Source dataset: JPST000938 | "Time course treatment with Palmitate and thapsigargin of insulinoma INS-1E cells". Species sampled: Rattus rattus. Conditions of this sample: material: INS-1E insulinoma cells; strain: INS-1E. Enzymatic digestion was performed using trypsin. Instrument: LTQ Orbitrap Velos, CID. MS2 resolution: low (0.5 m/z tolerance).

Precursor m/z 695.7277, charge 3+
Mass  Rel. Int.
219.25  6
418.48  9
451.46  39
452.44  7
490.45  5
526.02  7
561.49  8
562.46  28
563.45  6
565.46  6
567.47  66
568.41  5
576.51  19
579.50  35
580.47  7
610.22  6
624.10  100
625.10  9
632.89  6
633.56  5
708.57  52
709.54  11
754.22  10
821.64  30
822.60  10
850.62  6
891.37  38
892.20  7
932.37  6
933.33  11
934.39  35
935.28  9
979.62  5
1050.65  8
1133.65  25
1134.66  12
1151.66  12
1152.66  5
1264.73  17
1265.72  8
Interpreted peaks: 451.46 is y_1 +K(+304.21) | 579.50 is y_2 +Q | 708.57 is y_3 +E | 821.64 is y_4 +L | 418.48 is b_1 +(+304.21)-I | 565.46 is b_2 +M(+15.99) | 850.62 is b_5 +LGD | 979.62 is b_6 +E | 490.45 is b_6++ | 1050.65 is b_7 +A | 526.02 is b_7++ | 1151.66 is b_8 +T | 576.51 is b_8++ | 1264.73 is b_9 +L | 632.89 is b_9++ | 754.22 is b_11++ +LE | 561.49 is y_2-H2O | 562.46 is y_2-NH3 | 1133.65 is b_8-H2O | 567.47 is b_8-H2O++ | 624.10 is b_9-H2O++ | 452.44 is y_1 isotope | 563.45 is y_2-NH3 isotope | 580.47 is y_2 isotope | 709.54 is y_3 isotope | 1134.66 is b_8-H2O isotope | 1152.66 is b_8 isotope | 1265.72 is b_9 isotope
Proposed sequence: (+304.21)-IM(+15.99)LGDEATLLEQK(+304.21) (confidence 99%)
Modified residues: an iTRAQ 8-plex tag on the N-terminus, oxidation on M2 and an iTRAQ 8-plex tag on K13; Molecular formula: C77[13C]14H157N21[15N]2O29S; Calculated monoisotopic mass: 2084.1649 Da; Precursor mass error: -1.7 ppm; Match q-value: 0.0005; Observed mass: 2084.161 Da